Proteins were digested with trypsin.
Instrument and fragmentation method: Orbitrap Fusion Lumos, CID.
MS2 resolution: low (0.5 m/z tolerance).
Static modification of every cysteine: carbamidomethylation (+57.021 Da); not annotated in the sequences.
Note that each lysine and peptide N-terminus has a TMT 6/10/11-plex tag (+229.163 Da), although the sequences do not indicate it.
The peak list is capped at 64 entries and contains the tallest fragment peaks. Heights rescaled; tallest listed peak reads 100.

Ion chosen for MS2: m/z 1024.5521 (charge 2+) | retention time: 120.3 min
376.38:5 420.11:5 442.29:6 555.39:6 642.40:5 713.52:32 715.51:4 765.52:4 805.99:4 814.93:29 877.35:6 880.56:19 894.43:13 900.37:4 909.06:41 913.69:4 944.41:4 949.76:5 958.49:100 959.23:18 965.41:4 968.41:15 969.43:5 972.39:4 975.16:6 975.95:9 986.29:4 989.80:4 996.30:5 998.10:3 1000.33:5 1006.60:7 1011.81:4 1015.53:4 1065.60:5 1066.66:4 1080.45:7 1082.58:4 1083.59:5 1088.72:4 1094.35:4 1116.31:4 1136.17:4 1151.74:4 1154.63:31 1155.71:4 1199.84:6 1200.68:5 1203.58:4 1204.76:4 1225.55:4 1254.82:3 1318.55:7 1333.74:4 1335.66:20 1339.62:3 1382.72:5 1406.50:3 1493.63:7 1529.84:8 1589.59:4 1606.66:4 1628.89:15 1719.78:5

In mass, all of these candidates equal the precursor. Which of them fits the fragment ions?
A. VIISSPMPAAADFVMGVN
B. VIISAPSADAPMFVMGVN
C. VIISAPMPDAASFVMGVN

B, peptide VIISAPSADAPMFVMGVN. Totals of matched b and y ions: 11 for A, 20 for B and 13 for C.

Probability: 99%
Marked peaks: 420.11 y4, 442.29 b2, 555.39 b3, 642.40 b4, 713.52 b5, 877.35 y8-NH3, 880.56 b7-NH3 or b15++, 894.43 y8, 965.41 y9, 968.41 b8, 969.43 b8 iso1, 1015.53 p-H2O++, 1065.60 b9-H2O, 1066.66 b9-H2O iso1, 1080.45 y10, 1083.59 b9, 1154.63 b10, 1155.71 b10 iso1, 1318.55 y13-NH3, 1335.66 y13, 1382.72 b12, 1493.63 y15, 1529.84 b13, 1606.66 y16, 1628.89 b14, 1719.78 y17